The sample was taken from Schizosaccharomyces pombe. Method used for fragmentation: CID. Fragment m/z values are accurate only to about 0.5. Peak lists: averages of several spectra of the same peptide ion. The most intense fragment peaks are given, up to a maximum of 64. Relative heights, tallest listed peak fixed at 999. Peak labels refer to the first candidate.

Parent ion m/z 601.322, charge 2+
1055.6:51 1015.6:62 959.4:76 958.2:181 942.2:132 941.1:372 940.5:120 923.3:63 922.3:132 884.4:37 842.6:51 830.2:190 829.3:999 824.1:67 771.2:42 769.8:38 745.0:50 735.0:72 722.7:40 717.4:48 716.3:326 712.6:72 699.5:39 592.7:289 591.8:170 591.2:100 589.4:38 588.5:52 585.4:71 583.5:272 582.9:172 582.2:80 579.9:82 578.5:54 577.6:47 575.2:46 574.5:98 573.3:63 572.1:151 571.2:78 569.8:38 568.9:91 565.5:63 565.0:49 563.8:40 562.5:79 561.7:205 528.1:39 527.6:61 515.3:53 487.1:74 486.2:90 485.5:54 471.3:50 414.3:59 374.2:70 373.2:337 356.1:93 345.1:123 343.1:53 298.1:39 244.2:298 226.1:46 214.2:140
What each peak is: y2+ +PK (244.2) | y3+ +V (343.1) | y4+ +A (414.3) | y5+ +T (515.3) | y7+ +NS (716.3) | y8+ +L (829.3) | y9+ +W (1015.6) | b2+ +WW (373.2) | b3+ +L (486.2) | b8+ (958.2) | b9+ +P (1055.6) | y2-H2O+ (226.1) | b4-H2O+ (582.2) | b6-NH3+ (771.2) | b8-H2O+ (940.5) | a2+ (345.1) | a4+ (572.1) | b2+ M+1 (374.2) | y7+ M+1 (717.4) | y8+ M+1 (830.2)
Interpretation: WWLNSTAVPK [0.99]
Explained intensity: 46%
Cleavages seen: 8 of 9
Residues the ladder does not order: N4-S5